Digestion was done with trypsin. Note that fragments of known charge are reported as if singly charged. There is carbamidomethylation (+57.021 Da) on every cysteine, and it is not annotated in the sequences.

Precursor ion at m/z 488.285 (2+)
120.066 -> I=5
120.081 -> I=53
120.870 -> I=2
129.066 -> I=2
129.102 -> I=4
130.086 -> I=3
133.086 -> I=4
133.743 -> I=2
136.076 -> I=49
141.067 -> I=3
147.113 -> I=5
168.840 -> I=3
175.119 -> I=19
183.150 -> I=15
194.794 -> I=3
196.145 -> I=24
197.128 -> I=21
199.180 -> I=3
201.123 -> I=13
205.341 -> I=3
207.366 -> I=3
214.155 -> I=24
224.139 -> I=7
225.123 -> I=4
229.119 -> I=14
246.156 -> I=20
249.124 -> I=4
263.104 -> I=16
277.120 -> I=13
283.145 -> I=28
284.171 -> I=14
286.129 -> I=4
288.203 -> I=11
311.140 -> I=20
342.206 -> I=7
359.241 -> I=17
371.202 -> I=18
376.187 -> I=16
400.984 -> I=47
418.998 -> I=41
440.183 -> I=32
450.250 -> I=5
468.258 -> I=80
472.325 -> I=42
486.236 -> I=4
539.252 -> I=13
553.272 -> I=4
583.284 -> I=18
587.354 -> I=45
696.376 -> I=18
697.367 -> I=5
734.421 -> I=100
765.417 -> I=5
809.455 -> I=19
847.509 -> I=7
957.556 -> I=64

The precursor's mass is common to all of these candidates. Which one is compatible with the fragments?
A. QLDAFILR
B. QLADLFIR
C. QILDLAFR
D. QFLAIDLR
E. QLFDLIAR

Candidate E.

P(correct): 99%
Matched peaks: 734.421 is y6; 120.081 is immonium F; 587.354 is y5; 472.325 is y4; 214.155 is a2; 246.156 is y2; 175.119 is y1; 359.241 is y3; 376.187 is LFD internal; 847.509 is y7; 224.139 is b2-H2O; 342.206 is DLI internal; 486.236 is b4-H2O; 225.123 is b2-NH3